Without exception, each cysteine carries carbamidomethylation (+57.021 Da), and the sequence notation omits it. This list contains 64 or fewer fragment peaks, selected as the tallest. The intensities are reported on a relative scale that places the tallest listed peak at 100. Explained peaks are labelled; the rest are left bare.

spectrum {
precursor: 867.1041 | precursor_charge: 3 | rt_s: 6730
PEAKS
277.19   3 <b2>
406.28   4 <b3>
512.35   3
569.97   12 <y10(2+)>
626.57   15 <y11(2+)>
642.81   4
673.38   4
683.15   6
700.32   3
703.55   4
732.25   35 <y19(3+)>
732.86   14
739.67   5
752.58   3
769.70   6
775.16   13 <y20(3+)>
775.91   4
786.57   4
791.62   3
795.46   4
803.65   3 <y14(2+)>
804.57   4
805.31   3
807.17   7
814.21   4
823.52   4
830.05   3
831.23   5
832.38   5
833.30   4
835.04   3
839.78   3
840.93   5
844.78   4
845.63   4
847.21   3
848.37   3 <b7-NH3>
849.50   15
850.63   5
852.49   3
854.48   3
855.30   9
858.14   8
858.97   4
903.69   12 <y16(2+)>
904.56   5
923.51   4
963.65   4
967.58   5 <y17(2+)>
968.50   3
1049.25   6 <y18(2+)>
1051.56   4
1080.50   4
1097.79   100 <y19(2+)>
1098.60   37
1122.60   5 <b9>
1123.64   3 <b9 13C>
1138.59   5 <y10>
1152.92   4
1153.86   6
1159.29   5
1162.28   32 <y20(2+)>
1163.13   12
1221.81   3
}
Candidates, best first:
* LYEPYQAEQIILPDHANCLGVR | secure
Mods: only the fixed ones; Formula: C116H179N31O35S; Error: +0.2 ppm; Intensity explained: 49%; Bond coverage: 9 of 21; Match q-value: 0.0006; Taxon: Magallana gigas

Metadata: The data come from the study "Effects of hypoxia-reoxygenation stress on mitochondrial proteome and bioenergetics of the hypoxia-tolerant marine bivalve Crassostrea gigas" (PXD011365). Organism(s): Magallana gigas. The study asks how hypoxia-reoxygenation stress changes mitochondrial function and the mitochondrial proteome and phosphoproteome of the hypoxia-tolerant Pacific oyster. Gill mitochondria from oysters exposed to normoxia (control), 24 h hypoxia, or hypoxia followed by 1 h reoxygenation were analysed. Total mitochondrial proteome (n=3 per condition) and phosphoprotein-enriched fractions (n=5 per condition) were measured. Experimental condition: material: gill mitochondria; extract: phosphoprotein-enriched mitochondrial proteins. Digestion of the proteins employed trypsin. MS/MS fragmentation: CID. Fragment m/z values are accurate only to about 0.5.